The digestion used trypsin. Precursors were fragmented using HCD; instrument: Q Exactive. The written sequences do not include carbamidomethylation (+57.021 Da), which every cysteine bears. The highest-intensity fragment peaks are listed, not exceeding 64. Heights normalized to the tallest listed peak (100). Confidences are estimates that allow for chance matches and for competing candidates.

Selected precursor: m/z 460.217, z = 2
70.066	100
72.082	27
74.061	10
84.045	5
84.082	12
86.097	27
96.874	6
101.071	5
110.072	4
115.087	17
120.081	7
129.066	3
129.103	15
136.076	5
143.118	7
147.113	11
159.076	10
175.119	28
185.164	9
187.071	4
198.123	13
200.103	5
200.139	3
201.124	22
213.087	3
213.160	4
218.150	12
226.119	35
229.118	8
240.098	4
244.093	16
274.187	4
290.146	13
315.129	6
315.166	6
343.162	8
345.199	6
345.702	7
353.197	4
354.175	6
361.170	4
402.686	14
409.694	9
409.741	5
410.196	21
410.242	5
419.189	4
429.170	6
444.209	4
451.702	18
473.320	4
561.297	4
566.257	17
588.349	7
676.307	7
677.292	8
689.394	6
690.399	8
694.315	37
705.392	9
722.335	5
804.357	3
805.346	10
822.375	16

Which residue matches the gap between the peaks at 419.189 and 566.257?
Gap: 147.068 | Match: phenylalanine (F) | Residue mass: 147.068

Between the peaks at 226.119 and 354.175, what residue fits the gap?
Gap: 128.056 | Match: glutamine (Q) | Residue mass: 128.059

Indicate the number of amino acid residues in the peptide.
7 residues in total.

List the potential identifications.
PQQFEDR
Match confidence: 0.99
Lower-ranked matches: n/a

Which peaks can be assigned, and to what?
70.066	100 [P immonium]
72.082	27 [?]
74.061	10 [?]
84.045	5 [E-H2O immonium]
84.082	12 [?]
86.097	27 [?]
96.874	6 [?]
101.071	5 [Q immonium]
110.072	4 [?]
115.087	17 [?]
120.081	7 [F immonium]
129.066	3 [?]
129.103	15 [?]
136.076	5 [?]
143.118	7 [?]
147.113	11 [?]
159.076	10 [?]
175.119	28 [y1]
185.164	9 [?]
187.071	4 [?]
198.123	13 [a2]
200.103	5 [?]
200.139	3 [?]
201.124	22 [?]
213.087	3 [?]
213.160	4 [?]
218.150	12 [?]
226.119	35 [b2]
229.118	8 [?]
240.098	4 [?]
244.093	16 [?]
274.187	4 [?]
290.146	13 [y2]
315.129	6 [?]
315.166	6 [?]
343.162	8 [?]
345.199	6 [?]
345.702	7 [?]
353.197	4 [?]
354.175	6 [b3]
361.170	4 [?]
402.686	14 [y6-H2O 2+]
409.694	9 [?]
409.741	5 [?]
410.196	21 [?]
410.242	5 [?]
419.189	4 [y3]
429.170	6 [?]
444.209	4 [?]
451.702	18 [parent-NH3 2+]
473.320	4 [?]
561.297	4 [?]
566.257	17 [y4]
588.349	7 [?]
676.307	7 [y5-H2O]
677.292	8 [y5-NH3]
689.394	6 [?]
690.399	8 [?]
694.315	37 [y5]
705.392	9 [?]
722.335	5 [?]
804.357	3 [y6-H2O]
805.346	10 [y6-NH3]
822.375	16 [y6]

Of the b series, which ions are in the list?
b2 and b3.